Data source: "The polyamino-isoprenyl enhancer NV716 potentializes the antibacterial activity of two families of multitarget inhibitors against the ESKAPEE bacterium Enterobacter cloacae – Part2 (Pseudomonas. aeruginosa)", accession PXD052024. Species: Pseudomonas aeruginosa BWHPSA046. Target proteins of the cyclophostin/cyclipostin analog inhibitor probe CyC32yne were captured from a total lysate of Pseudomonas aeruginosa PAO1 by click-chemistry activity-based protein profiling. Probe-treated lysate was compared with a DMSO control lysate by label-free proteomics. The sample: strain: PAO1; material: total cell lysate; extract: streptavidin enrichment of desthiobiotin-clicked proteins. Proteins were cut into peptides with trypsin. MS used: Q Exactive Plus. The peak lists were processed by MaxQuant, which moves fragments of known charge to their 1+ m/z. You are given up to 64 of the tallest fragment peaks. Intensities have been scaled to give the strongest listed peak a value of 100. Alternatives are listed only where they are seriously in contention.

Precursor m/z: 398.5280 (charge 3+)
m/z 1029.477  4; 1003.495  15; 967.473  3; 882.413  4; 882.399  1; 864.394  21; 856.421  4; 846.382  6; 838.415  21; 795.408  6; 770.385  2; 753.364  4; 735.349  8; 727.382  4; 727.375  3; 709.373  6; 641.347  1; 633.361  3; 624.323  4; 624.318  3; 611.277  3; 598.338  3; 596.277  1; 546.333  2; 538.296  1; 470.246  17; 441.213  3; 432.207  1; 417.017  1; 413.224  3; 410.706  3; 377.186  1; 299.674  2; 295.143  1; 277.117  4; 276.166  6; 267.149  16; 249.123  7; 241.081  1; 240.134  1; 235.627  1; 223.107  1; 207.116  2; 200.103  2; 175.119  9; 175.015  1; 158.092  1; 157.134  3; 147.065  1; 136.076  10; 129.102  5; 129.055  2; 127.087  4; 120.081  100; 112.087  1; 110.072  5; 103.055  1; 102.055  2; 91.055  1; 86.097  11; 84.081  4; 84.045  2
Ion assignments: none
Candidate sequences: no reliable match